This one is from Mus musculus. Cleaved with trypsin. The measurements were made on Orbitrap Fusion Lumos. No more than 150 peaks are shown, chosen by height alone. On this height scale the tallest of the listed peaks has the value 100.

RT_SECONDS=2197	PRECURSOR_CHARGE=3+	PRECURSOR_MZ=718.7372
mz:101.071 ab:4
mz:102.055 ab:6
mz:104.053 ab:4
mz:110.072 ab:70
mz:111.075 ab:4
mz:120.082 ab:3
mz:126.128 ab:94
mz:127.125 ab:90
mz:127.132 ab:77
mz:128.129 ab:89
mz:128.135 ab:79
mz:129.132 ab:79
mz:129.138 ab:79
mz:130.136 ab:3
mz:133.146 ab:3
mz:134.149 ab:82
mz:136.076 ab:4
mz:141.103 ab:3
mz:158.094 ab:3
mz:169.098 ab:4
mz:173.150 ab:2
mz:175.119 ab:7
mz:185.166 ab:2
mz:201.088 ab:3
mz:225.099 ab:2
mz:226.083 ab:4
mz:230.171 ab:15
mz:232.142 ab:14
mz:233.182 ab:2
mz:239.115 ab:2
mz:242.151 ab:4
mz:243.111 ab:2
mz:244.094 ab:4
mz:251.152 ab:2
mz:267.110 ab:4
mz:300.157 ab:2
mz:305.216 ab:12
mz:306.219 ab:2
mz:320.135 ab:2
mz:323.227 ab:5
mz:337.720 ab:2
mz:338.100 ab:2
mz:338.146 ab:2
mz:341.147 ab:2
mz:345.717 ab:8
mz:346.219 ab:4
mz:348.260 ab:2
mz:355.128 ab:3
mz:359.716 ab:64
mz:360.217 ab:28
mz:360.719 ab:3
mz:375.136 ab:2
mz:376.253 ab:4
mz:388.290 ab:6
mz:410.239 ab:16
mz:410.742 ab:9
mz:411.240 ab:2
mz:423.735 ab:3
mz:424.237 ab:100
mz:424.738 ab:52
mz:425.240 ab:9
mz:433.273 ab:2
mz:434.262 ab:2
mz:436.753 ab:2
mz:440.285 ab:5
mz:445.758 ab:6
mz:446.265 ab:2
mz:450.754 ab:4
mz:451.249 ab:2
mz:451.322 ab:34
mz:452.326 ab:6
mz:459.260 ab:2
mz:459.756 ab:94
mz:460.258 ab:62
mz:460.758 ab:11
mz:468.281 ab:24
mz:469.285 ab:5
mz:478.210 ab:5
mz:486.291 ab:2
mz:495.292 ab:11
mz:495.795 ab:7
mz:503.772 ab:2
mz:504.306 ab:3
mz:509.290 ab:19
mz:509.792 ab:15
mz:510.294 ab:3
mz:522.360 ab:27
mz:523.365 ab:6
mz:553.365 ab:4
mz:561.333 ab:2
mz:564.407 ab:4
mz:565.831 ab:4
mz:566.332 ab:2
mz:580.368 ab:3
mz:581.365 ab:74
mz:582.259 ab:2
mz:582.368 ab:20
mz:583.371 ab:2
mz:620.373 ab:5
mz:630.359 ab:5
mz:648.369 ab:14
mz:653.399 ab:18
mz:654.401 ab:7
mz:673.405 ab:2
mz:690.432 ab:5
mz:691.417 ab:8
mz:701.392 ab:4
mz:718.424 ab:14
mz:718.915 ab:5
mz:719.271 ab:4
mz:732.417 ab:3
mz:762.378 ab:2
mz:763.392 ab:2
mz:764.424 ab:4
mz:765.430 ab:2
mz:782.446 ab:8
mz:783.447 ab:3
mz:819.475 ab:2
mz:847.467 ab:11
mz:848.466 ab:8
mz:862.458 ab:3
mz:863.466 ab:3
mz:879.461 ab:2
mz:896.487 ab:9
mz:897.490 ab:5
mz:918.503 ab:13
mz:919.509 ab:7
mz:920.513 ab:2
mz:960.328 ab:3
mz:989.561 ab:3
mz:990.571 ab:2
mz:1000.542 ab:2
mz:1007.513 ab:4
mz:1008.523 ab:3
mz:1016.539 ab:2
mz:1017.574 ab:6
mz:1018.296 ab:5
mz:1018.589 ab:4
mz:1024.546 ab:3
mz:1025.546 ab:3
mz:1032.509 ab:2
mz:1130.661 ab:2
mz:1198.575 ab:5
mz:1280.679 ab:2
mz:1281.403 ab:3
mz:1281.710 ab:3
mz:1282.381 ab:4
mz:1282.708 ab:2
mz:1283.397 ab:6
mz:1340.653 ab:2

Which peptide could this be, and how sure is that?
[TMTpro]-YLHEAVLQNEMAK[TMTpro]
Chance of being right: 99%

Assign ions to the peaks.
immonium Q (101.071); immonium E (102.055); immonium M (104.053); immonium H (110.072); immonium H isotope (111.075); tag reporter (126.128); tag reporter (127.125); tag reporter (127.132); tag reporter (128.129); tag reporter (128.135); tag reporter (129.132); tag reporter (129.138); tag reporter (130.136); tag reporter (133.146); tag reporter (134.149); immonium Y (136.076); int. EA (201.088); int. NE-H2O (226.083); int. HE-CO (239.115); int. LQ (242.151); int. QN (243.111); int. NE (244.094); int. LH (251.152); int. HE (267.110); int. EAV (300.157); whole tag (305.216); whole tag isotope (306.219); int. HEA-H2O (320.135); int. HEA (338.146); b3^2+ (359.716); b3^2+ isotope (360.217); b3^2+ 2nd isotope (360.719); int. NEM (375.136); b4^2+ (424.237); b4^2+ isotope (424.738); b4^2+ 2nd isotope (425.240); a1 (440.285); b5-H2O^2+ (450.754); y1 (451.322); y1 isotope (452.326); b5^2+ (459.756); b5^2+ isotope (460.258); b5^2+ 2nd isotope (460.758); b1 (468.281); b1 isotope (469.285); y6-H2O^2+ (503.772); b6^2+ (509.290); b6^2+ isotope (509.792); b6^2+ 2nd isotope (510.294); y2 (522.360); y2 isotope (523.365); a2 (553.365); b7^2+ (565.831); b7^2+ isotope (566.332); b2 (581.365); b2 isotope (582.368); b2 2nd isotope (583.371); y3 (653.399); y3 isotope (654.401); a3 (690.432); y4 (782.446); y4 isotope (783.447); a4 (819.475); b4 (847.467); b4 isotope (848.466); y5-NH3 (879.461); y5 (896.487); y5 isotope (897.490); b5 (918.503); b5 isotope (919.509); b5 2nd isotope (920.513); y6-NH3 (1007.513); y6-NH3 isotope (1008.523); b6 (1017.574); y6 (1024.546); y6 isotope (1025.546); b7 (1130.661)

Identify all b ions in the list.
b1, b2, b3, b4, b5, b6 and b7.

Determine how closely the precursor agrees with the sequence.
With a calculated m/z of 718.7339, the error comes to +4.5 ppm.

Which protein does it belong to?
Sacsin (Sacs, Q9JLC8), residues 2324 to 2336.

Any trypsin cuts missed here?
There are none.